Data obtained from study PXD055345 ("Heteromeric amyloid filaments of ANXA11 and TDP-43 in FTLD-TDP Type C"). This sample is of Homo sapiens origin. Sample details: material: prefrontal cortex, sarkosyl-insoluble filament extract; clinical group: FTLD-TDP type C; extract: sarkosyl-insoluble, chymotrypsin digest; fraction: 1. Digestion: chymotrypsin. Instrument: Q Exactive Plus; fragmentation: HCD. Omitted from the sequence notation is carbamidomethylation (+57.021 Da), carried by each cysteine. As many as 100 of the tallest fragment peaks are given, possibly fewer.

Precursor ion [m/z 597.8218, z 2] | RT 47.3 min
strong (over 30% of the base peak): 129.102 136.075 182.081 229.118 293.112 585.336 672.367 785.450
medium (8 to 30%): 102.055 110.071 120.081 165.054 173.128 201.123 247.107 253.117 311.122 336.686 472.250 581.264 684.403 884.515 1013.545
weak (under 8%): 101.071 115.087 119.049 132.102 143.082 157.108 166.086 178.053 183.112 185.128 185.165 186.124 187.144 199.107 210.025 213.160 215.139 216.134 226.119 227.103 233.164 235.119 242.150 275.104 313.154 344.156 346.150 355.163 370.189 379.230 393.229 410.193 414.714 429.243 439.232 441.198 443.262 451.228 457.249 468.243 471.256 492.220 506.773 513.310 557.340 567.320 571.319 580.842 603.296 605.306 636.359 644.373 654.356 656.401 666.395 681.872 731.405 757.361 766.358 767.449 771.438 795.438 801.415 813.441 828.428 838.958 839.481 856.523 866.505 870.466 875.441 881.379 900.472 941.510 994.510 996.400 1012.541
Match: TVKGGTGAIVEY, confident, 99%
Chemical formula: C53H87N13O18; Mass error: -0.1 ppm; Bonds covered: 6 of 11; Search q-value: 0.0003
Matched peaks: 102.06 E immonium | 136.08 Y immonium | 173.13 a2 | 182.08 y1 | 183.11 b2-H2O | 185.13 int. AI | 185.17 int. IV-CO | 186.12 int. KG | 201.12 b2 | 213.16 int. IV | 229.12 int. VE | 242.15 int. GAI | 293.11 y2-H2O | 311.12 y2 | 336.69 b8++ | 393.23 b9++ | 410.19 y3 | 443.26 b5 | 644.37 a8 | 654.36 b8-H2O | 672.37 b8 | 767.45 b9-H2O | 785.45 b9 | 856.52 a10 | 866.51 b10-H2O | 884.52 b10 | 994.51 y10 | 1013.55 b11